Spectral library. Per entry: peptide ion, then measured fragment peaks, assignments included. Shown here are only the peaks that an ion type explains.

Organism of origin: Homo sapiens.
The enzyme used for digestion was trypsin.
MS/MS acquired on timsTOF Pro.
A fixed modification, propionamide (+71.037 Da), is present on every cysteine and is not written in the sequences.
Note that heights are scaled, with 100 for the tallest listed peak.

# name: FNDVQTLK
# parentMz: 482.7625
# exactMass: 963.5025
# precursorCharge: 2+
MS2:
[817.444:100] <y7>
[800.416:37] <y7-17>
[799.429:6] <y7-18>
[703.398:93] <y6>
[686.368:7] <y6-17>
[685.389:10] <y6-18>
[588.372:45] <y5>
[489.305:35] <y4>
[472.279:67] <y4-17>
[471.292:42] <y4-18>
[457.203:17] <internal-NDVQ>
[377.151:17] <b3>
[361.247:55] <y3>
[360.121:10] <b3-17>
[352.198:6] <y6^2>
[343.231:6] <y3-18>
[343.159:16] <internal-DVQ>
[329.149:44] <internal-NDV>
[245.096:7] <b2-17>
[230.077:13] <internal-ND>
Reliability: 0.99

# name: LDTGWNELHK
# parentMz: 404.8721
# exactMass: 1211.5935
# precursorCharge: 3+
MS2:
[883.443:55] <y7>
[866.425:17] <y7-17>
[827.430:11] <y6 iso1>
[826.426:11] <y6>
[640.335:100] <y5>
[623.323:41] <y5-17>
[550.260:6] <y9^2>
[541.259:7] <y9-18^2>
[526.298:15] <y4>
[508.290:12] <y4-18>
[494.233:6] <internal-NELH>
[487.197:15] <internal-GWNE>
[442.225:13] <y7^2>
[380.191:6] <internal-ELH>
[369.174:6] <b4-18>
Reliability: 0.99

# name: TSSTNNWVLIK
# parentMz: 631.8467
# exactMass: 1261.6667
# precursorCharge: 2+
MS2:
[1161.620:27] <y10>
[1074.598:100] <y9>
[987.568:26] <y8>
[886.518:79] <y7>
[774.310:19] <b7-17>
[772.478:77] <y6>
[658.429:72] <y5>
[588.225:23] <b6-17>
[514.243:30] <internal-NNWV>
[472.351:48] <y4>
[373.282:76] <y3>
[260.199:26] <y2>
Reliability: 0.99